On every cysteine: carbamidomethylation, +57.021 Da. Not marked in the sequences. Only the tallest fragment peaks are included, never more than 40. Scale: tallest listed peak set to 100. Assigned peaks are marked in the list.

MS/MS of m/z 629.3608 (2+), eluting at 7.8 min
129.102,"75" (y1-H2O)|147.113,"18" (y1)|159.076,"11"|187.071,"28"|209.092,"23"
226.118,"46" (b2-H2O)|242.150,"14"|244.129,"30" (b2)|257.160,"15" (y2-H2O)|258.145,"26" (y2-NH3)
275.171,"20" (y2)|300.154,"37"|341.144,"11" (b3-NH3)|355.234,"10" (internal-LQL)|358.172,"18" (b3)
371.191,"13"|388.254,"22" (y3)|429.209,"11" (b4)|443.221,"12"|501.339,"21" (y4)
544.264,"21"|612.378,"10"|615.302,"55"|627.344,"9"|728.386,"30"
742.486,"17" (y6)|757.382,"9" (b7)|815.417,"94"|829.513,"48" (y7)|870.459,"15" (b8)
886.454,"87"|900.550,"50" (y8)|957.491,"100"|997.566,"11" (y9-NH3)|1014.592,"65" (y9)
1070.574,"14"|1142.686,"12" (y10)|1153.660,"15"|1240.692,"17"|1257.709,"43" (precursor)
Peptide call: DKNASLQLLQK
Confidence: almost certain
Next best: none
Formula: C54H96N16O18 | Calculated monoisotopic mass: 1256.7089 Da | Bonds covered: 9 of 10

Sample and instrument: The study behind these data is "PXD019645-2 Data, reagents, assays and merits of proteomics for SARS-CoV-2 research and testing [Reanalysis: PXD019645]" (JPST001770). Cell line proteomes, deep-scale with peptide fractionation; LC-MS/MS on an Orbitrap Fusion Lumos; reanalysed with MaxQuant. The proteins were cleaved with trypsin. Which instrument? Orbitrap Fusion Lumos.